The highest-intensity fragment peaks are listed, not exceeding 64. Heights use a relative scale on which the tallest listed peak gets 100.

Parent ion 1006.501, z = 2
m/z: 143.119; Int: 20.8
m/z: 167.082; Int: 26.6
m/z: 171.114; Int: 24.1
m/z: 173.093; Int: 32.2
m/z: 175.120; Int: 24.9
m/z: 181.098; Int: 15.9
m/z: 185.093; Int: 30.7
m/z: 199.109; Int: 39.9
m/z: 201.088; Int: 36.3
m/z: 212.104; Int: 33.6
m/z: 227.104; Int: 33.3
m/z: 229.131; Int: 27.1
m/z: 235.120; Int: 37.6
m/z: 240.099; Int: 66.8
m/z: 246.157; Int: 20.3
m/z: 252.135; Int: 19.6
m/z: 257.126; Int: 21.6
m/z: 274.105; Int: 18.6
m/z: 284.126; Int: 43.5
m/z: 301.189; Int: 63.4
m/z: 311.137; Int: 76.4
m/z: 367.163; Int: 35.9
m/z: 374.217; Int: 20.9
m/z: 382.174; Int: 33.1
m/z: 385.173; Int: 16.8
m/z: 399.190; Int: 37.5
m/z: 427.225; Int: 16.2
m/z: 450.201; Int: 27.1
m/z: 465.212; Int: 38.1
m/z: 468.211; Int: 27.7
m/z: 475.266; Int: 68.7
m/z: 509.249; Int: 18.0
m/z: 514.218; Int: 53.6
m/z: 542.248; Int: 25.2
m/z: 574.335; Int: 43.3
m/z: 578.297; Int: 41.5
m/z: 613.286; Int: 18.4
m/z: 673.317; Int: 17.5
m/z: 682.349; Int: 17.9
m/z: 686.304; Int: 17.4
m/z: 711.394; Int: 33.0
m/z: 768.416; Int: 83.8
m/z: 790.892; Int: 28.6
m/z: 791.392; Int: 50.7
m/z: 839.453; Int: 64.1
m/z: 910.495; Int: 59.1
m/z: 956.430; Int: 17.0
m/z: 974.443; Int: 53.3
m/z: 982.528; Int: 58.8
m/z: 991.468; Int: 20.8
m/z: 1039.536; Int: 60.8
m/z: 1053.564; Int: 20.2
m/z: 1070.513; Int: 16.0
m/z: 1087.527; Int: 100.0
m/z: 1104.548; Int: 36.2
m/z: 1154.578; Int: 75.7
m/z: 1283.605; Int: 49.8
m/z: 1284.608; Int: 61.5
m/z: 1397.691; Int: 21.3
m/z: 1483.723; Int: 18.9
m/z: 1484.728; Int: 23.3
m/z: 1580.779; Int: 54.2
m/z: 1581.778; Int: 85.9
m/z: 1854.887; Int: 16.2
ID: (+57.02)-STPTAEDVTAPLVDEGAPGK
Assignment confidence: 0.30
Peak identities:
| m/z | ion |
|---|---|
| 301.189 | y3 |
| 673.317 | y7 |
| 982.528 | y10 |
| 1053.564 | y11 |

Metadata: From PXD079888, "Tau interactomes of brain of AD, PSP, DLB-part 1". The sample comes from Homo sapiens. T18 anti-misfolded tau immunoprecipitation from PBS- or sarkosyl-soluble brain fractions, on-bead trypsin digestion; nanoLC C18 120 min gradient, Q Exactive DDA Top15 HCD, label-free quantification. Sample details: material: postmortem brain; clinical group: progressive supranuclear palsy; treatment: pull-down with T18 anti-misfolded tau antibody. Cleaved with trypsin. Instrument: Q Exactive; fragmentation: HCD.